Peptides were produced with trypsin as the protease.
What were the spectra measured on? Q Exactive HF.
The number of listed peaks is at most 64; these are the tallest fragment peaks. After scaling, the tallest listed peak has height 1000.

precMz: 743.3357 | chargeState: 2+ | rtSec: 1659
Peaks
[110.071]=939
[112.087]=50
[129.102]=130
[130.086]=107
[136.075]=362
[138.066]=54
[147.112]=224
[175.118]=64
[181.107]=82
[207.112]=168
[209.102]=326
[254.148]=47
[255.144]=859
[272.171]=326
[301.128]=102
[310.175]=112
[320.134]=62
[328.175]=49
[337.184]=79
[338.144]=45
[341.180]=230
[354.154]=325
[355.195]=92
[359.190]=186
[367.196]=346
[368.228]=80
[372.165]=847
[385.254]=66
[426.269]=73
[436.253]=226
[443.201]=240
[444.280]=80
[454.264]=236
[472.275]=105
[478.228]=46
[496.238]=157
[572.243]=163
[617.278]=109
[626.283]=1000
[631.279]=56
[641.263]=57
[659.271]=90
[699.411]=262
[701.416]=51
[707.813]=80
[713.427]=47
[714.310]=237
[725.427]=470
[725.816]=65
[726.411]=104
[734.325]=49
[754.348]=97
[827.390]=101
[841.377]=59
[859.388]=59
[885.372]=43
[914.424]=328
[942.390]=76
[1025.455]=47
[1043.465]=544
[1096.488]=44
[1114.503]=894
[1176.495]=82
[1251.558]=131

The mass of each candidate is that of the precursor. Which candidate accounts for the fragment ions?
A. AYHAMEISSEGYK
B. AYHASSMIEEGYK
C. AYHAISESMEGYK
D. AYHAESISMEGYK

Answer D: AYHAESISMEGYK.

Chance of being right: 99%
Peak identities:
110.071	Imm-H
129.102	y1-H2O
130.086	y1-NH3
136.075	Imm-Y
147.112	y1
181.107	internal HA-CO
207.112	a2
209.102	internal HA
301.128	internal YH
310.175	y2
320.134	internal HAE-H2O
338.144	internal HAE
354.154	b3-H2O
367.196	y3
372.165	b3
443.201	b4
478.228	y4-H2O
496.238	y4
572.243	b5
617.278	y11-H2O++
626.283	y11++
631.279	a6
641.263	b6-H2O
659.271	b6
707.813	y12++
714.310	y6
734.325	p-H2O++
754.348	b7-H2O
827.390	y7
841.377	b8-H2O
859.388	b8
914.424	y8
1025.455	y9-H2O
1043.465	y9
1096.488	y10-H2O
1114.503	y10
1176.495	b11
1251.558	y11